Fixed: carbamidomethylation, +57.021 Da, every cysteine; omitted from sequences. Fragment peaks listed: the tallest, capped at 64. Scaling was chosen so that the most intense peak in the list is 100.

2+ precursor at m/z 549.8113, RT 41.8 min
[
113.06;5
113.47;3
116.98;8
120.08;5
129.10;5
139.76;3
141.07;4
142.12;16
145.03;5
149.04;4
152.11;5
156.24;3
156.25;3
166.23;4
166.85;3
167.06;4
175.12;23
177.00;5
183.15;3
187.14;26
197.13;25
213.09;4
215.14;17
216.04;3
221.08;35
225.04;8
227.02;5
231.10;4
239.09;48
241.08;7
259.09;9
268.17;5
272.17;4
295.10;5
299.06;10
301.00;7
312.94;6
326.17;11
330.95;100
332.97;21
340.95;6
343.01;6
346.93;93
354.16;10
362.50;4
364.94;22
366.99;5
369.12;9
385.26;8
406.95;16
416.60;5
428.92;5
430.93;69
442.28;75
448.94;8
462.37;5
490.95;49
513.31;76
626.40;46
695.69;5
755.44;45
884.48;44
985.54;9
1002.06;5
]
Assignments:
  175.12 y1
  187.14 a2
  197.13 b2-H2O
  215.14 b2
  268.17 internal GPL
  326.17 b3-H2O
  385.26 y3
  442.28 y4
  513.31 y5
  626.40 y6
  755.44 y7
  884.48 y8
  985.54 y9
Peptide matches:
- LTEQ(deam)LAGPLR (prob. 0.99)
PTMs: deamidation on Q4; Calculated mass: 1097.6081 Da; Mass error: -0.0 ppm; Intensity explained: 37%; Bonds covered: 8 of 9; Residues the ladder does not order: P8-L9

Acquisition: Derived from Homo sapiens. Cleavage enzyme: trypsin. Fragment ions were generated by HCD.